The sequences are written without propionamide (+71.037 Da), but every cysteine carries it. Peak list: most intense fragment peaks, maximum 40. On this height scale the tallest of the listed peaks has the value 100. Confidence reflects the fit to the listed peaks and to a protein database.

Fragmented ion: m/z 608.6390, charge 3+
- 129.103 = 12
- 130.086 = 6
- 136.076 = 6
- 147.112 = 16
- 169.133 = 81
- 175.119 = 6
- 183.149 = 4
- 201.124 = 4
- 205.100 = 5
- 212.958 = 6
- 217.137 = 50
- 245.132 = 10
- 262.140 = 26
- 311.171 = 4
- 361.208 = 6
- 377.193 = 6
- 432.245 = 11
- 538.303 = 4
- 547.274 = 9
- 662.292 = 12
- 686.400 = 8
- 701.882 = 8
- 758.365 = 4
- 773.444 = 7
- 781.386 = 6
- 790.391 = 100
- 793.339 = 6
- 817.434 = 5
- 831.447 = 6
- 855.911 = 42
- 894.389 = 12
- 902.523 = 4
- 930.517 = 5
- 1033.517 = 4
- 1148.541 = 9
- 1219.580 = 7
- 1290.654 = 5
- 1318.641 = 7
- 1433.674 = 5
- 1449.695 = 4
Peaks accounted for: 147.112 y1+ +K | 262.140 y2+ +D | 361.208 y3+ +V | 432.245 y4+ +A | 547.274 y5+ +D | 662.292 y6+ +D | 793.339 y7+ +M | 894.389 y8+ +T | 790.391 y14++ | 855.911 y15++ +M | 245.132 b2+ +LM | 831.447 b7+ | 930.517 b8+ +V | 129.103 y1-H2O+ | 130.086 y1-NH3+ | 781.386 y14-H2O++ | 217.137 a2+ | 902.523 a8+ | 201.124 internal-VT | 377.193 internal-GYR | 136.076 immonium Y
First choice: LMGYRPLVTMDDAVDK (confidence 99%)
Calculated mass: 1822.8957 Da | Error: -0.3 ppm | Bond coverage: 11 of 15 | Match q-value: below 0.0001 | Source protein: Sterol-4-alpha-carboxylate 3-dehydrogenase, decarboxylating (NSDHL, Q3ZBE9) | Residues: 329-344 | Precursor neutral mass: 1822.895 Da | Stretches of unproven order: G3-L7

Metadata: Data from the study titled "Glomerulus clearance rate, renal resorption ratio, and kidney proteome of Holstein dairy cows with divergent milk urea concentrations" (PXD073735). Organism of origin: Bos taurus. Recorded for this sample: strain: German Holstein; material: kidney cortex and medulla; medium: total mixed ration, 15% crude protein. Digestion enzyme: trypsin. Data were collected on Q Exactive HF.